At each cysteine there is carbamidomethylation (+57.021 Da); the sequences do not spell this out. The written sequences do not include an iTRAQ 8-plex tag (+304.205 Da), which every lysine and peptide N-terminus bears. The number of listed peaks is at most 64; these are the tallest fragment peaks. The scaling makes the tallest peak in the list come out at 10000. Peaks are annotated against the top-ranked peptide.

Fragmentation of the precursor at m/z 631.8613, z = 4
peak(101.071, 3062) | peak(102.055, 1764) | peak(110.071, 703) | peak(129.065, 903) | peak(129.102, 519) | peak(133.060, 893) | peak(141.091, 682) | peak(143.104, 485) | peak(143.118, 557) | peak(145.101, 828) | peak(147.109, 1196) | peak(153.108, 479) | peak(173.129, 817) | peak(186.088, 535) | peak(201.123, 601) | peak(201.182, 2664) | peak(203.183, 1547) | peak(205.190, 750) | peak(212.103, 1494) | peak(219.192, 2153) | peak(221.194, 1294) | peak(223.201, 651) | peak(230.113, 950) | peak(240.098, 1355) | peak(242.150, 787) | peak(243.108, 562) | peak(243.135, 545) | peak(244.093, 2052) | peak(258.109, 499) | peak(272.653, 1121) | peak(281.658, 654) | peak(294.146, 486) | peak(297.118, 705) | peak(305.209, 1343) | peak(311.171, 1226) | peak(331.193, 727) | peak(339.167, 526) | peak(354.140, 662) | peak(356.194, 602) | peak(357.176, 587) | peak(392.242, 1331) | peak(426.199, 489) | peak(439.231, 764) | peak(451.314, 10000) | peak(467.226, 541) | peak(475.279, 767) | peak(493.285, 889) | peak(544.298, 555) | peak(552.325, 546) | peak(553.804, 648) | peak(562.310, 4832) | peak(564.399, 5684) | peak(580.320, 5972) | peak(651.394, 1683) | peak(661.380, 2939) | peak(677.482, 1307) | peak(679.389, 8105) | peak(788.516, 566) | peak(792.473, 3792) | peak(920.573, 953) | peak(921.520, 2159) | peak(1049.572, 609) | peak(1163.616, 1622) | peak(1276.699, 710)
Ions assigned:
m/z 451.314: y1
m/z 564.399: y2
m/z 677.482: y3
m/z 920.573: y5
m/z 392.242: b1
m/z 493.285: b2
m/z 580.320: b3
m/z 679.389: b4
m/z 792.473: b5
m/z 921.520: b6
m/z 1049.572: b7
m/z 1163.616: b9
m/z 1276.699: b10
m/z 788.516: y4-NH3
m/z 475.279: b2-H2O
m/z 562.310: b3-H2O
m/z 661.380: b4-H2O
m/z 552.325: a3
m/z 651.394: a4
m/z 173.129: int. TV-CO
m/z 186.088: int. QG
m/z 201.123: int. TV
m/z 212.103: int. QT-H2O
m/z 230.113: int. QT
m/z 240.098: int. EQ-H2O
m/z 242.150: int. IQ
m/z 243.108: int. QGG
m/z 244.093: int. DQ
m/z 258.109: int. EQ
m/z 357.176: int. DQL
m/z 101.071: imm Q
m/z 102.055: imm E
m/z 305.209: whole tag
Rank 1: STSVIEQGGIQTVDQLIK
Match confidence: confident, 99%
Modifications: only the fixed ones; Theoretical neutral mass: 2523.4369 Da; Measured neutral mass: 2523.416 Da; Stretches of unproven order: Q11-V13, D14-Q15

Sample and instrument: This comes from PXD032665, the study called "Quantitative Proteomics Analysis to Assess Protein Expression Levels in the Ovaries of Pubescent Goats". The sample was taken from Capra hircus. The sample: strain: Anhui white goat; material: ovary; itraq mix: prepubertal and pubertal ovaries. The proteins underwent trypsin digestion. Tandem mass spectra were obtained on Q Exactive HF.